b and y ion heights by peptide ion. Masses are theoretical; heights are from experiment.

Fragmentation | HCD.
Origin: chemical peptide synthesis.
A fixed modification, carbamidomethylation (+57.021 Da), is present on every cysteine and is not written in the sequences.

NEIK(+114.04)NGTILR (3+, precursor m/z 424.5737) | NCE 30
m/z: 915.537, y: 120, annotation: y_7
m/z: 673.399, y: 830, annotation: y_6
m/z: 579.336, y: 50, annotation: y_9^2
m/z: 559.356, y: 730, annotation: y_5
m/z: 514.814, y: 170, annotation: y_8^2
m/z: 502.335, y: 350, annotation: y_4
m/z: 458.272, y: 200, annotation: y_7^2
m/z: 401.287, y: 990, annotation: y_3
m/z: 357.177, y: 190, annotation: b_3
m/z: 288.203, y: 1000, annotation: y_2
m/z: 251.671, y: 20, annotation: y_4^2
m/z: 244.093, y: 550, annotation: b_2
m/z: 201.147, y: 100, annotation: y_3^2
m/z: 175.119, y: 530, annotation: y_1

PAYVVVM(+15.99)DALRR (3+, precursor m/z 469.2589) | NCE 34
m/z: 876.472, y: 22, annotation: y_7
m/z: 654.858, y: 978, annotation: y_11^2
m/z: 630.368, y: 87, annotation: y_5
m/z: 619.340, y: 1000, annotation: y_10^2
m/z: 537.808, y: 478, annotation: y_9^2
m/z: 530.297, y: 87, annotation: b_5
m/z: 515.341, y: 304, annotation: y_4
m/z: 488.274, y: 413, annotation: y_8^2
m/z: 444.304, y: 22, annotation: y_3
m/z: 438.740, y: 130, annotation: y_7^2
m/z: 431.229, y: 130, annotation: b_4
m/z: 389.205, y: 43, annotation: y_6^2
m/z: 332.160, y: 348, annotation: b_3
m/z: 315.688, y: 43, annotation: y_5^2
m/z: 258.174, y: 391, annotation: y_4^2
m/z: 175.119, y: 435, annotation: y_1
m/z: 169.097, y: 1000, annotation: b_2

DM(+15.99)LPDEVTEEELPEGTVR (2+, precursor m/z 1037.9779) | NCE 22
m/z: 1812.886, y: 20, annotation: y_16
m/z: 1699.802, y: 270, annotation: y_15
m/z: 1602.749, y: 20, annotation: y_14
m/z: 1487.722, y: 30, annotation: y_13
m/z: 1417.604, y: 260, annotation: b_12
m/z: 1358.680, y: 110, annotation: y_12
m/z: 1304.520, y: 110, annotation: b_11
m/z: 1259.611, y: 360, annotation: y_11
m/z: 1175.477, y: 60, annotation: b_10
m/z: 1158.564, y: 110, annotation: y_10
m/z: 1046.435, y: 60, annotation: b_9
m/z: 1029.521, y: 210, annotation: y_9
m/z: 917.392, y: 60, annotation: b_8
m/z: 906.947, y: 230, annotation: y_16^2
m/z: 900.479, y: 110, annotation: y_8
m/z: 850.405, y: 520, annotation: y_15^2
m/z: 816.344, y: 220, annotation: b_7
m/z: 771.436, y: 190, annotation: y_7
m/z: 717.276, y: 100, annotation: b_6
m/z: 658.352, y: 1000, annotation: y_6
m/z: 588.233, y: 20, annotation: b_5
m/z: 561.299, y: 20, annotation: y_5
m/z: 432.257, y: 70, annotation: y_4
m/z: 376.154, y: 230, annotation: b_3
m/z: 375.235, y: 10, annotation: y_3
m/z: 274.187, y: 30, annotation: y_2
m/z: 263.070, y: 370, annotation: b_2
m/z: 175.119, y: 40, annotation: y_1

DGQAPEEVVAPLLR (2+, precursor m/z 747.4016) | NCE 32
m/z: 1193.689, y: 110, annotation: y_11
m/z: 1122.652, y: 1000, annotation: y_10
m/z: 1025.599, y: 100, annotation: y_9
m/z: 896.556, y: 190, annotation: y_8
m/z: 826.358, y: 20, annotation: b_8
m/z: 767.514, y: 200, annotation: y_7
m/z: 727.289, y: 20, annotation: b_7
m/z: 668.445, y: 370, annotation: y_6
m/z: 597.348, y: 70, annotation: y_11^2
m/z: 569.377, y: 300, annotation: y_5
m/z: 561.830, y: 290, annotation: y_10^2
m/z: 498.340, y: 270, annotation: y_4
m/z: 372.151, y: 220, annotation: b_4
m/z: 301.114, y: 520, annotation: b_3
m/z: 288.203, y: 20, annotation: y_2
m/z: 175.119, y: 70, annotation: y_1
m/z: 173.056, y: 90, annotation: b_2

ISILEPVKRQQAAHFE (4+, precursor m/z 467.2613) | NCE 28
m/z: 776.915, y: 720, annotation: y_13^2
m/z: 720.373, y: 350, annotation: y_12^2
m/z: 717.925, y: 10, annotation: b_13^2
m/z: 655.852, y: 1000, annotation: y_11^2
m/z: 607.325, y: 30, annotation: y_10^2
m/z: 584.985, y: 860, annotation: y_15^3
m/z: 557.791, y: 60, annotation: y_9^2
m/z: 555.974, y: 320, annotation: y_14^3
m/z: 518.279, y: 240, annotation: y_13^3
m/z: 503.225, y: 10, annotation: y_4
m/z: 493.744, y: 20, annotation: y_8^2
m/z: 480.585, y: 40, annotation: y_12^3
m/z: 437.570, y: 210, annotation: y_11^3
m/z: 432.188, y: 60, annotation: y_3
m/z: 314.207, y: 110, annotation: b_3
m/z: 295.129, y: 140, annotation: y_2
m/z: 201.123, y: 370, annotation: b_2
m/z: 148.060, y: 30, annotation: y_1

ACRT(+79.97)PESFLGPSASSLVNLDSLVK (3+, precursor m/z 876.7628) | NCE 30
m/z: 1486.811, y: 320, annotation: y_15
m/z: 1429.790, y: 170, annotation: y_14
m/z: 1332.737, y: 210, annotation: y_13
m/z: 1245.705, y: 310, annotation: y_12
m/z: 1199.491, y: 940, annotation: b_10
m/z: 1174.668, y: 900, annotation: y_11
m/z: 1142.470, y: 910, annotation: b_9
m/z: 1087.636, y: 550, annotation: y_10
m/z: 1029.386, y: 300, annotation: b_8
m/z: 1000.604, y: 400, annotation: y_9
m/z: 887.520, y: 1000, annotation: y_8
m/z: 871.384, y: 110, annotation: b_16^2
m/z: 795.286, y: 140, annotation: b_6
m/z: 788.451, y: 780, annotation: y_7
m/z: 771.326, y: 110, annotation: b_14^2
m/z: 743.909, y: 210, annotation: y_15^2
m/z: 715.398, y: 780, annotation: y_14^2
m/z: 674.408, y: 140, annotation: y_6
m/z: 648.776, y: 120, annotation: b_11^2
m/z: 600.249, y: 120, annotation: b_10^2
m/z: 569.190, y: 190, annotation: b_4
m/z: 561.324, y: 170, annotation: y_5
m/z: 515.197, y: 190, annotation: b_8^2
m/z: 446.297, y: 160, annotation: y_4
m/z: 147.113, y: 180, annotation: y_1

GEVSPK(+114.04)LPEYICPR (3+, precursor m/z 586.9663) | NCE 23
m/z: 1214.605, y: 20, annotation: b_10
m/z: 1051.542, y: 40, annotation: b_9
m/z: 1047.529, y: 40, annotation: y_8
m/z: 934.445, y: 310, annotation: y_7
m/z: 837.392, y: 80, annotation: y_6
m/z: 825.446, y: 240, annotation: b_7
m/z: 786.914, y: 220, annotation: y_12^2
m/z: 737.380, y: 650, annotation: y_11^2
m/z: 712.362, y: 60, annotation: b_6
m/z: 708.350, y: 170, annotation: y_5
m/z: 693.864, y: 1000, annotation: y_10^2
m/z: 645.337, y: 30, annotation: y_9^2
m/z: 607.806, y: 20, annotation: b_10^2
m/z: 545.286, y: 140, annotation: y_4
m/z: 526.275, y: 30, annotation: b_9^2
m/z: 524.268, y: 40, annotation: y_8^2
m/z: 470.225, y: 20, annotation: b_5
m/z: 467.726, y: 620, annotation: y_7^2
m/z: 432.202, y: 110, annotation: y_3
m/z: 413.227, y: 20, annotation: b_7^2
m/z: 373.172, y: 140, annotation: b_4
m/z: 356.685, y: 10, annotation: b_6^2
m/z: 354.679, y: 40, annotation: y_5^2
m/z: 286.140, y: 130, annotation: b_3
m/z: 273.147, y: 20, annotation: y_4^2
m/z: 272.172, y: 30, annotation: y_2
m/z: 187.071, y: 240, annotation: b_2